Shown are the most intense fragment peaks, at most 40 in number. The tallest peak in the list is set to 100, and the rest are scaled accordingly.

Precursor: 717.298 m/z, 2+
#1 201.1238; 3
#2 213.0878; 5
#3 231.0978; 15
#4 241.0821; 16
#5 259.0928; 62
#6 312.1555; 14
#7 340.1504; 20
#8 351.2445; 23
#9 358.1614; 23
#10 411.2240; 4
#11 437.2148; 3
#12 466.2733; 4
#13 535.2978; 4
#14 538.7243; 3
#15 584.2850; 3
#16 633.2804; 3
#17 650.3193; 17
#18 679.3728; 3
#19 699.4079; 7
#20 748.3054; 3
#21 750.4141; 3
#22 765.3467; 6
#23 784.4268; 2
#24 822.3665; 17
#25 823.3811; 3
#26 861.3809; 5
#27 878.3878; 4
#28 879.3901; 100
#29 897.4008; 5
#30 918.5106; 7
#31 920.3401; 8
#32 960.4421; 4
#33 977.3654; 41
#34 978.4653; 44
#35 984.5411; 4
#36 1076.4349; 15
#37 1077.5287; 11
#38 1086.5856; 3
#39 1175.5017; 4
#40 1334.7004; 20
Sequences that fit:
1. EEVVGGDDS[Phospho]DGLR[Label:13C(6)] (99%)
Elemental formula: C47[13C]6H87N16O28P; From protein: Transcriptional repressor protein YY1 (YY1, P25490); Protein positions: 110-122; Order taken from the database: G6-D7, G11-R13
Peak assignments: 879.39 is y9-H3PO4+, 259.09 is b2+, 978.47 is y10-H3PO4+, 977.37 is y9+, 351.24 is y3+, 358.16 is b3+, 340.15 is b3-H2O+, 822.37 is y8-H3PO4+, 650.32 is y6-H3PO4+, 241.08 is b2-H2O+, 231.10 is a2+, 1076.43 is y10+, 1077.53 is y11-H3PO4+, 920.34 is y8+, 765.35 is y7-H3PO4+, 466.27 is y4+, 1175.50 is y11+, 535.30 is y5-H3PO4+, 748.31 is y6+, 823.38 is y8-H3PO4+ 13C, 633.28 is y5+, 538.72 is y10++

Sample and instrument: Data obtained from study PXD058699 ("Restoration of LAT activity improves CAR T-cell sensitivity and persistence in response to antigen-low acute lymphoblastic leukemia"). The sample analysed here came from Homo sapiens. Proteins were proteolysed with trypsin. Which instrument? Q Exactive HF-X. Fragment m/z values are singly charged equivalents where a charge could be assigned, and as recorded otherwise.